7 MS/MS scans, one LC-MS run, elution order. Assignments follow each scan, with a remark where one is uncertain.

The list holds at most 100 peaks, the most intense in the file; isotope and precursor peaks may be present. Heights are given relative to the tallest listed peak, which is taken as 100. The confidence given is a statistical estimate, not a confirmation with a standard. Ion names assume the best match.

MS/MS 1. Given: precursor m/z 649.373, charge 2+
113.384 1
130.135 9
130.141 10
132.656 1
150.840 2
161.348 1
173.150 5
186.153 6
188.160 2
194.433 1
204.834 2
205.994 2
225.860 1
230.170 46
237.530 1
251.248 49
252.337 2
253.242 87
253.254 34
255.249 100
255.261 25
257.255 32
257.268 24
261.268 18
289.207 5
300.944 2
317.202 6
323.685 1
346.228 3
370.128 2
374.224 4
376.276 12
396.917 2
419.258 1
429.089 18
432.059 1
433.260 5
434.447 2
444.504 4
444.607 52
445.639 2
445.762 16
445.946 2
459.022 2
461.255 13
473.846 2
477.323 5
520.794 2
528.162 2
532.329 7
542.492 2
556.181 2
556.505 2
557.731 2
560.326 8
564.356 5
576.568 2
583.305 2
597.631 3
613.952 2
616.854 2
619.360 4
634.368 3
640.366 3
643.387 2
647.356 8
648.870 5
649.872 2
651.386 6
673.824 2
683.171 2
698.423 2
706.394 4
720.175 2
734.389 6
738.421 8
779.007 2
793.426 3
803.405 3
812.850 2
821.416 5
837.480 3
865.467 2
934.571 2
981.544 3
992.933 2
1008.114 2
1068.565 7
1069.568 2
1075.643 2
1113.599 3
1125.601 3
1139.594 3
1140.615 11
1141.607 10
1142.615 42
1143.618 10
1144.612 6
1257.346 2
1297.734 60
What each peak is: 1297.734 precursor, 230.170 cleaved tag, 461.255 b3, 376.276 y1, 130.141 reporter, 130.135 reporter, 738.421 y5, 560.326 b4, 647.356 b5, 532.329 a4, 651.386 y4, 734.389 b6, 317.202 b1, 564.356 y3, 289.207 a1, 477.323 y2, 433.260 a3, 821.416 b7, 374.224 b2, 619.360 a5, 706.394 a6, 346.228 a2, 640.366 precursor-H2O++, 793.426 a7, 837.480 y6, 803.405 b7-H2O, 981.544 y8
Best match: [TMT6plex]-SGSVSSSTK[TMT6plex] (confidence 90%)
Bond coverage: 8 of 8 | Protein's organism: Cyprinodon variegatus | Stretches of unproven order: none

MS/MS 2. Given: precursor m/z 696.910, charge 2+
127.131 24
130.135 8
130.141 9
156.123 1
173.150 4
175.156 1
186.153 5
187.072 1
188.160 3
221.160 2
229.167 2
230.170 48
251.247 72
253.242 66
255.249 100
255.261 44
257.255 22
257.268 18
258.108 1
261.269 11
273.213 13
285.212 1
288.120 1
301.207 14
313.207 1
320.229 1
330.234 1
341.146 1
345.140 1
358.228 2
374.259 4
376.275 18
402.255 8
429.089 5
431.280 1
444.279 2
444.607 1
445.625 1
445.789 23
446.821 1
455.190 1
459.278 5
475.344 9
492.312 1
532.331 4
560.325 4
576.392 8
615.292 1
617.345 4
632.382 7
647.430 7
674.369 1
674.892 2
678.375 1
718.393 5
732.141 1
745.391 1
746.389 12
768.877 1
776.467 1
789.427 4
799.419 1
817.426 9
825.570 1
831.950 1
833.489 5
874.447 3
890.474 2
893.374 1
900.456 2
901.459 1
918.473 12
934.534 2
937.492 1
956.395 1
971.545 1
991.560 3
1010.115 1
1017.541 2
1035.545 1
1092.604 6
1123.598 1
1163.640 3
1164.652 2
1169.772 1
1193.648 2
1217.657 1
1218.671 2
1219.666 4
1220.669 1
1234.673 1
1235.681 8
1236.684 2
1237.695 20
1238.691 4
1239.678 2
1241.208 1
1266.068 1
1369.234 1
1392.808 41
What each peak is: 230.170 cleaved tag, 1392.808 precursor, 127.131 reporter, 376.275 y1, 301.207 b1, 273.213 a1, 746.389 b6, 918.473 b8, 130.141 reporter, 817.426 b7, 475.344 y2, 130.135 reporter, 576.392 y3, 402.255 b2, 647.430 y4, 1092.604 y9, 459.278 b3, 718.393 a6, 833.489 y6, 789.427 a7, 617.345 b5, 560.325 b4, 532.331 a4, 374.259 a2, 991.560 y8, 900.456 b8-H2O, 890.474 a8, 934.534 y7, 1017.541 b9, 799.419 b7-H2O, 288.120 TGE internal, 431.280 a3, 345.140 GTGE internal, 258.108 GEA internal, 776.467 y5, 901.459 b8-H2O isotope
Best match: [TMT6plex]-ATGTGEATVK[TMT6plex] (confidence 99%)
Bond coverage: 9 of 9 | Protein's organism: Cyprinodon variegatus | Stretches of unproven order: none

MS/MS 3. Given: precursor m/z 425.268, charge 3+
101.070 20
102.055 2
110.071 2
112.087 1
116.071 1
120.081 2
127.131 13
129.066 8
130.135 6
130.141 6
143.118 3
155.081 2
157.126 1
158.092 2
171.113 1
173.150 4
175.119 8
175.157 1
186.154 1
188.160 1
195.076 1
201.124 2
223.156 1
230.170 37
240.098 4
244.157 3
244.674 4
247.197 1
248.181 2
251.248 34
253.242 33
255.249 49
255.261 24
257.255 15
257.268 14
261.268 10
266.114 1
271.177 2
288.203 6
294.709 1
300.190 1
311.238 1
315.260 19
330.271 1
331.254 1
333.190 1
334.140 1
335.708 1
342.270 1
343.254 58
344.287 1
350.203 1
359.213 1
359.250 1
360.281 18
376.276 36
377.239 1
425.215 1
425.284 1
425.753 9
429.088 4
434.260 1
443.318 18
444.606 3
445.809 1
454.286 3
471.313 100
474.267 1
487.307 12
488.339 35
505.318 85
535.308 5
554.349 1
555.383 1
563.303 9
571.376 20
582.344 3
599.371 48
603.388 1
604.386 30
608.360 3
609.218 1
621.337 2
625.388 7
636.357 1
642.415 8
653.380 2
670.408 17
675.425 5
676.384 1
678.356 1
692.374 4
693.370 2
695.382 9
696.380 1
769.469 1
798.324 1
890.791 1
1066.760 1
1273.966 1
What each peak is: 471.313 b2, 505.318 y2, 343.254 b1, 599.371 b3, 230.170 cleaved tag, 376.276 y1, 604.386 y3, 101.070 immonium Q, 571.376 a3, 315.260 a1, 443.318 a2, 670.408 b4, 127.131 reporter, 487.307 y2-H2O, 642.415 a4, 130.141 reporter, 130.135 reporter, 675.425 y4, 143.118 AV-CO internal, 454.286 b2-NH3, 582.344 b3-NH3, 244.157 y2-H2O++, 102.055 immonium E, 653.380 b4-NH3, 359.250 y1-NH3, 171.113 AV internal
Best match: [TMT6plex]-IQQAVEK[TMT6plex] (confidence 99%)
Bond coverage: 6 of 6 | Stretches of unproven order: none

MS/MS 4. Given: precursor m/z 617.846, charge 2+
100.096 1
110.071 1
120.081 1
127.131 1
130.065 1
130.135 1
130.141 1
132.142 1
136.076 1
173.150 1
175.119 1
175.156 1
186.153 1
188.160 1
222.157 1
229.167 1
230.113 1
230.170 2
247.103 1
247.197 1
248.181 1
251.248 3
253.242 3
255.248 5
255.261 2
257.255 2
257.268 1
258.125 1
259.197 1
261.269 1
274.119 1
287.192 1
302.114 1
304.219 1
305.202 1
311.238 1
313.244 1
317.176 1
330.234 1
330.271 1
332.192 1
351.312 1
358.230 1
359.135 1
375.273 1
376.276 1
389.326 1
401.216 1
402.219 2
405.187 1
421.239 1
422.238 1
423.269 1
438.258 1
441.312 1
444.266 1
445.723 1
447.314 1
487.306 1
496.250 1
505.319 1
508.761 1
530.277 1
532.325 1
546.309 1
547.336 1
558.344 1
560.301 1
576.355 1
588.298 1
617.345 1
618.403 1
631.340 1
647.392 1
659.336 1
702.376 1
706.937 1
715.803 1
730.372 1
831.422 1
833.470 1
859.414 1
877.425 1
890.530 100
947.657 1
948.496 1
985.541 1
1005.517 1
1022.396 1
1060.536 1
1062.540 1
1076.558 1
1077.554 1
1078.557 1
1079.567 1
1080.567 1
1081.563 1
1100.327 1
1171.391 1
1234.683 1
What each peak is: 230.170 cleaved tag, 402.219 b2, 1234.683 precursor, 127.131 reporter, 659.336 b4, 130.135 reporter, 376.276 y1, 130.141 reporter, 588.298 b3, 576.355 y3, 730.372 b5, 560.301 a3, 505.319 y2, 647.392 y4, 833.470 y5, 859.414 b6, 631.340 a4, 831.422 a6, 702.376 a5, 287.192 b1, 259.197 a1, 558.344 y3-H2O, 948.496 y6, 487.306 y2-H2O
Best match: [TMT6plex]-GDWAAEK[TMT6plex] (confidence 60%); alternatively anything else (confidence 40%)

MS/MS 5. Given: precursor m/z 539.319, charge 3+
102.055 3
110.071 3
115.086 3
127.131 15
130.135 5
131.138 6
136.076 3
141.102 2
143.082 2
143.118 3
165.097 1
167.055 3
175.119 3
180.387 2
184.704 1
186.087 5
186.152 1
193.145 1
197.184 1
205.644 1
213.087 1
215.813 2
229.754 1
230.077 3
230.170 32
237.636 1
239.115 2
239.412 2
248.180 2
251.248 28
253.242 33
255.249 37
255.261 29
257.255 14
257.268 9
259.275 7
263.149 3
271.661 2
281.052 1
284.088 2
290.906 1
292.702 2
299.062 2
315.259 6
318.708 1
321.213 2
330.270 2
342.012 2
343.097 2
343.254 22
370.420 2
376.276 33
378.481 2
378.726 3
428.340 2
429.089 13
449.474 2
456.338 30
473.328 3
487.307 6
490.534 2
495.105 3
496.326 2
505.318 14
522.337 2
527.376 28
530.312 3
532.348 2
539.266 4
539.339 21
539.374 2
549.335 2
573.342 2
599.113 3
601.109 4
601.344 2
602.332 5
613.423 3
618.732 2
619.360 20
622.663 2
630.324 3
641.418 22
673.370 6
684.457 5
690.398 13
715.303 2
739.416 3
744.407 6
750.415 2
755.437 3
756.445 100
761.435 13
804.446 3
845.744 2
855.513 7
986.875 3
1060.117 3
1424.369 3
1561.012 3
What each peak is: 756.445 b5, 376.276 y1, 230.170 cleaved tag, 456.338 b2, 527.376 b3, 641.418 b4, 343.254 b1, 619.360 y3, 127.131 reporter, 505.318 y2, 761.435 y5, 690.398 y4, 855.513 b6, 487.307 y2-H2O, 673.370 y4-NH3, 315.259 a1, 744.407 y5-NH3, 131.138 reporter, 186.087 AN internal, 130.135 reporter, 602.332 y3-NH3, 230.077 ND internal, 115.086 AA-CO internal, 739.416 b5-NH3, 613.423 a4, 102.055 immonium E, 143.082 AA internal, 428.340 a2
Best match: [TMT6plex]-LLANDVAANEK[TMT6plex] (confidence 99%)
Bond coverage: 10 of 10 | Protein's organism: Cyprinodon variegatus | Stretches of unproven order: none

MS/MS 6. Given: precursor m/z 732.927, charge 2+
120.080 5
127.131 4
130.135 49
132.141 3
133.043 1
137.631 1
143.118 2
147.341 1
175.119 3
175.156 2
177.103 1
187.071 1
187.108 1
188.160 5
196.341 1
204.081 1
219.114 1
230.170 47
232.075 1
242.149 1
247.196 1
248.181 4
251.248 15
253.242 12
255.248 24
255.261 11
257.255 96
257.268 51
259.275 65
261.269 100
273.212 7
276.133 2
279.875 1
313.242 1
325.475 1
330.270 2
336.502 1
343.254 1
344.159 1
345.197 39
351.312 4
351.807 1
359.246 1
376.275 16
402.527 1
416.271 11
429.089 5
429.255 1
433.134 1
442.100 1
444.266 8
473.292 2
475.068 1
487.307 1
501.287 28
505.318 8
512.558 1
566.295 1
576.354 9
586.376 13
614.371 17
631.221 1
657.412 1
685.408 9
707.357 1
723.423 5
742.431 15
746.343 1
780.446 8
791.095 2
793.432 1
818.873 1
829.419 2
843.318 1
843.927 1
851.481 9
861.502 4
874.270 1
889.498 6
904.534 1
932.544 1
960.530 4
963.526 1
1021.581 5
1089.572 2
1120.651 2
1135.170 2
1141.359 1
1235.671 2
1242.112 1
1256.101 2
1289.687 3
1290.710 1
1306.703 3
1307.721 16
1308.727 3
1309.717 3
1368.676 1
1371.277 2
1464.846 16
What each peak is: 130.135 reporter, 230.170 cleaved tag, 345.197 b1, 501.287 b3, 614.371 b4, 1464.846 precursor, 376.275 y1, 742.431 b6, 586.376 a4, 416.271 a2, 685.408 b5, 851.481 y6, 576.354 y3, 780.446 y5, 505.318 y2, 444.266 b2, 889.498 b7, 723.423 y4, 1021.581 y8, 120.080 immonium F, 127.131 reporter, 960.530 b8, 861.502 a7, 1120.651 y9, 473.292 a3, 1089.572 b9, 276.133 AGF internal, 932.544 a8, 657.412 a5, 242.149 GIA internal, 487.307 y2-H2O, 359.246 y1-NH3
Best match: [TMT6plex]-DVGIAGFAEK[TMT6plex] (confidence 99%)
Bond coverage: 9 of 9 | Protein's organism: Cyprinodon variegatus | Stretches of unproven order: none

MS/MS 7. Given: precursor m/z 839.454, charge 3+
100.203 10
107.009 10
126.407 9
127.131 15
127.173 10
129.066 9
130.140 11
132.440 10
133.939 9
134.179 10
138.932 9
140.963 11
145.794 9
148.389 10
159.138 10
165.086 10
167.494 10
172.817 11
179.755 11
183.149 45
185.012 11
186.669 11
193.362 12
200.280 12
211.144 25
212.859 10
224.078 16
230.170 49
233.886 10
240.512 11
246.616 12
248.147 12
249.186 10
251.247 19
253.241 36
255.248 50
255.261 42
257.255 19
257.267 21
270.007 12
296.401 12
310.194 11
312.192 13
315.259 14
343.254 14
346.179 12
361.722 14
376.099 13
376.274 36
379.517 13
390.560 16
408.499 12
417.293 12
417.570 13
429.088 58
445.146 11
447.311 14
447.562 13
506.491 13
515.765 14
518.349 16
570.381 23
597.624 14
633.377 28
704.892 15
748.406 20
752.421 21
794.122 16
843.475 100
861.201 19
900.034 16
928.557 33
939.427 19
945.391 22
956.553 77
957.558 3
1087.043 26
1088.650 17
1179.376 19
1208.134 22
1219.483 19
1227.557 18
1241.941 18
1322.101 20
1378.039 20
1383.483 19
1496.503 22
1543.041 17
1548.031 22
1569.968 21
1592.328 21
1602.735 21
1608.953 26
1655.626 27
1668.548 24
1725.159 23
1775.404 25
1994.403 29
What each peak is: 843.475 b6, 956.553 b7, 230.170 cleaved tag, 376.274 y1, 633.377 y4, 570.381 b3, 748.406 y5, 518.349 y3, 127.131 reporter, 315.259 a1, 447.311 y2, 343.254 b1, 130.140 reporter, 957.558 b7 isotope
Best match: [TMT6plex]-ILNESGLPITSADDLDDAAK[TMT6plex] (confidence 90%)
Bond coverage: 9 of 19 | Protein's organism: Cyprinodon variegatus | Stretches of unproven order: L2-N3, E4-G6, P8-L15

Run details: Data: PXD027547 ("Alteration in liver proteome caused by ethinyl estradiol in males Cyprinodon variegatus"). Origin (species): Cyprinodon variegatus. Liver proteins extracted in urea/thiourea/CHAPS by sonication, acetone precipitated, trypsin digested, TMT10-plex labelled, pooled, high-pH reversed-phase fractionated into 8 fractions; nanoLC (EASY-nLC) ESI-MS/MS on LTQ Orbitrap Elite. Sample conditions: run type: fraction series; material: liver; sex: male; TMT mix: 5 ethinyl estradiol 100 ng/L pools and 5 solvent control (DMSO) pools; time: 7 days exposure. Proteolysis was carried out with trypsin. Instrument used: LTQ Orbitrap Elite.